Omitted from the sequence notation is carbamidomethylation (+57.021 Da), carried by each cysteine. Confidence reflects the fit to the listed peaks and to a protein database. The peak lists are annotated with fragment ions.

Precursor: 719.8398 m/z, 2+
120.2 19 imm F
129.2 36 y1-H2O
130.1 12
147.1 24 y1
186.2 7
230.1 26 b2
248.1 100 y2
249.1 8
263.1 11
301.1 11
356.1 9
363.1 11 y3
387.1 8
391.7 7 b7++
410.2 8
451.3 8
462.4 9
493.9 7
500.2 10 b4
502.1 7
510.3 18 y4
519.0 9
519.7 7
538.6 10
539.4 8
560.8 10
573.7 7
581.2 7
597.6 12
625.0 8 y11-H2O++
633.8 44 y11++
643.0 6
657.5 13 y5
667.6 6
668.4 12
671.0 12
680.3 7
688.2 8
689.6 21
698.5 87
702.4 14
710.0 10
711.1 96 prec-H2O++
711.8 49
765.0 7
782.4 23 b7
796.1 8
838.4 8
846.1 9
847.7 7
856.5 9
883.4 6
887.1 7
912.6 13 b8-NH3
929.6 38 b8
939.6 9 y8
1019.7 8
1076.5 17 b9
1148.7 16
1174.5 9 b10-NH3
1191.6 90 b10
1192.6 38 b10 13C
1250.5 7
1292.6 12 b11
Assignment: [Carbamyl]-EGRNPNAFFDTK
Probability: 80%
Measured neutral mass: 1437.665 Da

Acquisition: The analysed material came from Methylorubrum extorquens PA1. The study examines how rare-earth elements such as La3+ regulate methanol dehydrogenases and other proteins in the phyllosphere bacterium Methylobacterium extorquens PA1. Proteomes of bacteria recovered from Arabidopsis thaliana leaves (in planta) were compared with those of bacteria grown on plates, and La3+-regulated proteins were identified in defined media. Recorded for this sample: strain: PA1; material: bacterial cells; setting: in planta (Arabidopsis thaliana phyllosphere). Enzyme used for proteolysis: trypsin. Instrument: Orbitrap Fusion (fragmentation by HCD). Fragment m/z values are accurate only to about 0.5.